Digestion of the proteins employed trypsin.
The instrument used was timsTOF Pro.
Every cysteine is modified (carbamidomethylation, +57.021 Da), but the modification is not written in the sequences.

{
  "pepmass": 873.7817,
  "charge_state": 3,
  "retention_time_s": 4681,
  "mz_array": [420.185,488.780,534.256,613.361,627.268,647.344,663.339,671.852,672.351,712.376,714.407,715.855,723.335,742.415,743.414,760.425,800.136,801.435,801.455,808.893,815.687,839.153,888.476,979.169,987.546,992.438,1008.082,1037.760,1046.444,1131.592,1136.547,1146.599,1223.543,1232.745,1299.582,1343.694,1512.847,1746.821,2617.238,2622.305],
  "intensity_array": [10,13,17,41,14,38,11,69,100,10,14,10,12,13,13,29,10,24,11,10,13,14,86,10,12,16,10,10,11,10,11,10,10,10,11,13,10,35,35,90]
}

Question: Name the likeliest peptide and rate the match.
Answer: SVSM[Oxidation]IILLTDGMPNSGVSSTPQIQK
ID confidence: 99%

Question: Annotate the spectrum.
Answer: {"534.256": "b5", "613.361": "y5", "647.344": "b6", "663.339": "y13-NH3++", "671.852": "y13++", "672.351": "y13++ iso1", "714.407": "y6", "742.415": "b7-H2O", "760.425": "b7", "801.455": "y7", "888.476": "y8", "987.546": "y9", "1131.592": "y11", "1146.599": "b11", "1746.821": "y17"}